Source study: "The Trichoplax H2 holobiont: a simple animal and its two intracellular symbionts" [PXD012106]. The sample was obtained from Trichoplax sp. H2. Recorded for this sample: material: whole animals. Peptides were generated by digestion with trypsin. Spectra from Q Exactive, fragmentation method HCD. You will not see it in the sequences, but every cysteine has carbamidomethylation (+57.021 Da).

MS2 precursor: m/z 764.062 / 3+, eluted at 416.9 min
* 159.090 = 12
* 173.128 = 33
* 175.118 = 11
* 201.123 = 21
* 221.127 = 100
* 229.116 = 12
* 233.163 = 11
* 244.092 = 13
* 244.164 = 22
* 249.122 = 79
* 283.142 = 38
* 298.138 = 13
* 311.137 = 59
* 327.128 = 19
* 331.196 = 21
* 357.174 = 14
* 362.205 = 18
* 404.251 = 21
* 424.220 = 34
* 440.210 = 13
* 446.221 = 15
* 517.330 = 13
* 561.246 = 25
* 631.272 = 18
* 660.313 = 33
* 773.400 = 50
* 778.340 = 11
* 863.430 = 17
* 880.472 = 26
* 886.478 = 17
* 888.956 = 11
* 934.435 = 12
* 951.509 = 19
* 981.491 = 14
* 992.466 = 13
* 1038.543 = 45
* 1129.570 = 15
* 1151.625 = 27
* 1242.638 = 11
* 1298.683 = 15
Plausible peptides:
1. TFLPAESM[Oxidation]VFLSADTFLGSIK - 90%
Modified residues: oxidation on M8; Formula: C106H164N22O32S; Intensity explained: 42%; Source protein: Stereocilin LRR domain-containing protein (TRIADDRAFT_63672, B3RPN8); Location: 319-339; Measured neutral mass: 2289.164 Da; Residues the ladder does not order: T1-F2, P4-V9, D14-F16, G18-K21
Fragment ions:
221.127 a2
249.122 b2
298.138 internal-PAE
362.205 b3
404.251 y4
517.330 y5
631.272 internal-PAESM[Oxidation]V
880.472 y8
951.509 y9
992.466 b9
1038.543 y10
1151.625 y11
1298.683 y12